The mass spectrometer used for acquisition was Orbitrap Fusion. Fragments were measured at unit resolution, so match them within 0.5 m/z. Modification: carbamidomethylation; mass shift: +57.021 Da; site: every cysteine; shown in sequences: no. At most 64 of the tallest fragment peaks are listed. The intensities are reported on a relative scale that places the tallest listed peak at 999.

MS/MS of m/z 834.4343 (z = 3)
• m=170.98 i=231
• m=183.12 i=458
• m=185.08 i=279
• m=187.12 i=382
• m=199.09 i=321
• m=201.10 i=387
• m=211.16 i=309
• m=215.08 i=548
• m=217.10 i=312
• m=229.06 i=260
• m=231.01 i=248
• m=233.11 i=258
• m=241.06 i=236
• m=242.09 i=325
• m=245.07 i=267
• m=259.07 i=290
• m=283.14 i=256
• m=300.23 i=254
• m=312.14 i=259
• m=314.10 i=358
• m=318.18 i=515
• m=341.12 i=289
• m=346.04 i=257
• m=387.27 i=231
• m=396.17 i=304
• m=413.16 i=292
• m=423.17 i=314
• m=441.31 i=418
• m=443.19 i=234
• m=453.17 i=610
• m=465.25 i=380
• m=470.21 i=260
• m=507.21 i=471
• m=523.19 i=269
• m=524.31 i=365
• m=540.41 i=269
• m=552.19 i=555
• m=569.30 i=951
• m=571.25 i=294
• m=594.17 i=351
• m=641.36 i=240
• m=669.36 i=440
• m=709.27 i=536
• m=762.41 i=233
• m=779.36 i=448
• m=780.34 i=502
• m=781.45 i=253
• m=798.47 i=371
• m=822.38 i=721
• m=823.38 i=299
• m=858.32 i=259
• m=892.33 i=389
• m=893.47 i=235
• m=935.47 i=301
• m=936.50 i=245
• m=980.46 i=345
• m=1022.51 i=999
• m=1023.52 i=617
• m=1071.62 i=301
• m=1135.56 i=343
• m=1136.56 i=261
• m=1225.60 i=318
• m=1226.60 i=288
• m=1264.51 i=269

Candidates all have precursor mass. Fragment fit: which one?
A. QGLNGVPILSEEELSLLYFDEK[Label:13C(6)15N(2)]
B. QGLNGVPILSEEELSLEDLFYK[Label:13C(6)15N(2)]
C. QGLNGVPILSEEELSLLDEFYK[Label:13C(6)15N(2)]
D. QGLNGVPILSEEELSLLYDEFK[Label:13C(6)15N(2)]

Candidate C, QGLNGVPILSEEELSLLDEFYK[Label:13C(6)15N(2)]. In terms of matched b and y ions, the counts are 11 for A, 13 for B, 15 for C and 11 for D.

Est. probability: 99%
Labelled peaks:
m/z 233.11: y3++
m/z 300.23: y2-H2O
m/z 318.18: y2
m/z 396.17: b4-NH3
m/z 413.16: b4
m/z 453.17: b5-NH3
m/z 465.25: y3
m/z 470.21: b5
m/z 552.19: b6-NH3
m/z 569.30: b6
m/z 594.17: y4
m/z 709.27: y5
m/z 779.36: b8
m/z 822.38: y6
m/z 823.38: y6 M+1
m/z 935.47: y7
m/z 1022.51: y8
m/z 1023.52: y8 M+1
m/z 1135.56: y9
m/z 1136.56: y9 M+1
m/z 1264.51: y10